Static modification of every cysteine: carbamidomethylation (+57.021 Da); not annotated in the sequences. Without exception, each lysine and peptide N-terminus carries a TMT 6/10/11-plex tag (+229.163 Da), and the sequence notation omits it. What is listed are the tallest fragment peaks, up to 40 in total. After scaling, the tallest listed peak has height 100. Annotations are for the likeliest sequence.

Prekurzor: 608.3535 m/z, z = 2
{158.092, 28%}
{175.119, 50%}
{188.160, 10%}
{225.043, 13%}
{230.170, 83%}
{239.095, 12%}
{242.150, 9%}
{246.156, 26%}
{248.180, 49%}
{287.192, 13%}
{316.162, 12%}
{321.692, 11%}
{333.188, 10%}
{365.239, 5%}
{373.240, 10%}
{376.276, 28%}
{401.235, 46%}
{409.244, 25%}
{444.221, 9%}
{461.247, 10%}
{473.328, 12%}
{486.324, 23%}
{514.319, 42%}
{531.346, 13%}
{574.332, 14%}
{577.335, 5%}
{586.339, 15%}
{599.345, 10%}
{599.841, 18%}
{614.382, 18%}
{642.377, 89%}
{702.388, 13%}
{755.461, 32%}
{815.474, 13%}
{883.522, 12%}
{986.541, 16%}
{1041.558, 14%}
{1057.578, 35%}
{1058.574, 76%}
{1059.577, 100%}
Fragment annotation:
mz,ion
158.092,y1-NH3
175.119,y1
230.170,whole tag
242.150,internal-LQ
287.192,b1
316.162,y3-NH3
333.188,y3
373.240,a2
401.235,b2
444.221,y4-NH3
461.247,y4
486.324,a3
514.319,b3
574.332,y5
599.345,prec-H2O++
599.841,prec-NH3++
614.382,a4
642.377,b4
702.388,y6
755.461,b5
815.474,y7
883.522,b6
Top candidate: GNLQLQGTR
Confidence in the match: 99%
Next best: none
Modified residues: only the fixed ones
Calculated mass: 1214.6934 Da
Mass error: -0.8 ppm
Share of listed intensity explained: 55%
Protein: Chondroitin sulfate proteoglycan 4 (CSPG4, Q6UVK1)
Residues: 832-840
Protein's organism: Homo sapiens
Observed mass: 1214.692 Da

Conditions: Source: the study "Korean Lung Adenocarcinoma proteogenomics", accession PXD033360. Sample species: Homo sapiens. Sample conditions: material: lung tissue; clinical group: never-smoker lung adenocarcinoma without EGFR or ALK alteration; extract: tryptic peptides, high-pH reversed-phase fraction, global proteome; fraction: 19. For digestion, trypsin was used. Mass spectrometer: Q Exactive. Fragmentation method: HCD.